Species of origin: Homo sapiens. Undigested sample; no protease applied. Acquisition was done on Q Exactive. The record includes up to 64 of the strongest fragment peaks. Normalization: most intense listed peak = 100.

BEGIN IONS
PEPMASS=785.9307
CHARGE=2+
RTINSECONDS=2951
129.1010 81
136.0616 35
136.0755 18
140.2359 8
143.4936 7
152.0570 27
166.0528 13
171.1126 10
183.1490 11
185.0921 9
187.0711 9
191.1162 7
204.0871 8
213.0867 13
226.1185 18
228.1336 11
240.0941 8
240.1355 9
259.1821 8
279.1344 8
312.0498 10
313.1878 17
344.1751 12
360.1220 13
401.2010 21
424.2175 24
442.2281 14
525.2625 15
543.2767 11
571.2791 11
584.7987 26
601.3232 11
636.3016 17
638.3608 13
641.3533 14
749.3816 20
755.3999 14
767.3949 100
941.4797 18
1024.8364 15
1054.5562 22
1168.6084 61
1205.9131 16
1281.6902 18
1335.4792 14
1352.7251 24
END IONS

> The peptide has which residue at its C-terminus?
Threonine, written T.

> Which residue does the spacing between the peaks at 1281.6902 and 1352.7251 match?
A difference of 71.0349 is observed; it matches alanine (A), residue mass 71.0371.

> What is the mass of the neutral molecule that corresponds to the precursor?
Neutral mass: 1569.847 Da; formula: (m/z − 1.00728) × 2.

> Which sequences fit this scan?
GELTPRTGEINIAVT (0.99)

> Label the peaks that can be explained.
b2+: 187.0711
b4+: 401.2010
b11++: 584.7987
b12++: 641.3533
b7+: 755.3999
b9+: 941.4797
b10+: 1054.5562
b11+: 1168.6084
b12+: 1281.6902
b13+: 1352.7251

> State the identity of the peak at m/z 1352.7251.
Peak m/z 1352.7251 -> b13+: the first 13 residues (GELTPRTGEINIA), charge 1+.

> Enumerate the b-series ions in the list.
b2, b4, b7, b9, b10, b11, b12 and b13.